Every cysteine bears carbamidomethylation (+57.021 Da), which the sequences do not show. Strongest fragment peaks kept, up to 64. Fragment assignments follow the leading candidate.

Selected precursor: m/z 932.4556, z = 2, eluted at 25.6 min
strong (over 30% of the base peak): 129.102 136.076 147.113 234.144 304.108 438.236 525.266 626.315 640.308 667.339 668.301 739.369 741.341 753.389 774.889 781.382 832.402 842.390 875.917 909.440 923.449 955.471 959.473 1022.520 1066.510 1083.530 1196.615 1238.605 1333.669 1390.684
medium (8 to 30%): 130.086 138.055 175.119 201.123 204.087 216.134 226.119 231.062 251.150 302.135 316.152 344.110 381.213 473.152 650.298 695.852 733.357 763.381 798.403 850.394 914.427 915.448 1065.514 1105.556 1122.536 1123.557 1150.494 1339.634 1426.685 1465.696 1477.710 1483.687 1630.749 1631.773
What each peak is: 147.113 y1+, 234.144 y2+, 381.213 y3+, 438.236 y4+, 525.266 y5+, 626.315 y6+, 741.341 y7+, 842.390 y8+, 955.471 y9+, 1083.530 y10+, 1196.615 y11+, 1333.669 y12+, 667.339 y12++, 1390.684 y13+, 695.852 y13++, 1477.710 y14+, 739.369 y14++, 774.889 y15++, 832.402 y16++, 875.917 y17++, 201.123 b2+, 316.152 b3+, 668.301 b7+, 781.382 b8+, 909.440 b9+, 1022.520 b10+, 1123.557 b11+, 1238.605 b12+, 1339.634 b13+, 1426.685 b14+, 1483.687 b15+, 1630.749 b16+, 129.102 y1-H2O+, 130.086 y1-NH3+, 216.134 y2-H2O+, 1065.514 y10-H2O+, 1066.510 y10-NH3+, 650.298 b7-H2O+, 763.381 b8-H2O+, 1105.556 b11-H2O+, 1465.696 b15-H2O+, 733.357 b15-H2O++, 850.394 b17-H2O++, 640.308 a7+, 753.389 a8+, 923.449 precursor-H2O++, 251.150 int HL
Sequence: ISDASGHLQITDTSGFSK 60%; else LSDASGHLQITDTSGFSK 40%
The I/L forms fit the peaks equally well.
Observed mass: 1862.897 Da

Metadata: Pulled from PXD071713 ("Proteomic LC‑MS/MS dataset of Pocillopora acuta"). The sample was taken from Pocillopora acuta. Sample conditions: material: whole larvae (pool of 10); time: stage 4 settler. Digestion protease: trypsin. Recorded with HCD fragmentation (instrument: Q Exactive HF).